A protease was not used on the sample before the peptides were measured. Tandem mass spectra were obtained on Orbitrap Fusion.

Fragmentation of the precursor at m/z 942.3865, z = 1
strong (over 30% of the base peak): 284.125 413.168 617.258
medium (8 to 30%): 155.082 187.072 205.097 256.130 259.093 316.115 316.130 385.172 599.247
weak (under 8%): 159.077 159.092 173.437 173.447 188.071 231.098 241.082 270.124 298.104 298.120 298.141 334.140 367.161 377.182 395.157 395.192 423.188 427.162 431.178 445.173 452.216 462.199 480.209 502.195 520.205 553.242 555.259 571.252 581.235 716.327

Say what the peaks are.
159.092 imm. W; 205.097 y(1); 284.125 int. PGE; 298.104 int. GEE-H2O; 298.141 a(3); 316.115 int. GEE; 316.130 y(2)-H2O; 334.140 y(2); 395.192 a(4); 413.168 int. PGEE; 423.188 b(4); 445.173 y(3)-H2O; 452.216 a(5); 462.199 b(5)-H2O; 480.209 b(5); 502.195 y(4)-H2O; 520.205 y(4); 599.247 y(5)-H2O; 617.258 y(5); 716.327 y(6)

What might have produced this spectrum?
(pyro)-QDVPGEEW - high